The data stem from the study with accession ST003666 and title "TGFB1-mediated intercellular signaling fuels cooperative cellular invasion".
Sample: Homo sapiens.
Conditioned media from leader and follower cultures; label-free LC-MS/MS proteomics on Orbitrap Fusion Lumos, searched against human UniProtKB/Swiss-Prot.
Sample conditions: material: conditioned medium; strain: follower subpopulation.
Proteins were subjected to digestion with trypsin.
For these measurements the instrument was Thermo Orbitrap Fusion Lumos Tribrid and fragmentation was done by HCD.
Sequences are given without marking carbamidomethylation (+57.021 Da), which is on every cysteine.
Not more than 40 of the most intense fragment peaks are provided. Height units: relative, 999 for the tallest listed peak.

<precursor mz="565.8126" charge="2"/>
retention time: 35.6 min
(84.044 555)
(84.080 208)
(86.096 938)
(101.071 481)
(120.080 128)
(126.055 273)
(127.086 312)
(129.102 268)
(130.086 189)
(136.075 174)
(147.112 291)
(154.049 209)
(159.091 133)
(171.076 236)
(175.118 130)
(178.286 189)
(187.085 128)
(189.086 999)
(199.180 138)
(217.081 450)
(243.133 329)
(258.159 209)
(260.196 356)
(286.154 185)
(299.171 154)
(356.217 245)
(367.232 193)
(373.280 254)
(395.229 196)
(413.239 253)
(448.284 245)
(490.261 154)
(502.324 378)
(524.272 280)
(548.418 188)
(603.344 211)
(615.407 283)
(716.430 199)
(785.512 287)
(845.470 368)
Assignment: VWEILVSER (0.90)
Elemental formula: C52H83N13O15
Monoisotopic mass: 1129.6132 Da
Measured neutral mass: 1129.611 Da
Order not shown by the fragments: V1-W2, V6-E8
Identified fragments:
imm(L/I) 86.096
imm(E-H2O) 84.044
y7 845.470
EIL internal 356.217
y5 603.344
a2 258.159
y6 716.430
b2 286.154
y4 490.261
imm(W) 159.091
y1 175.118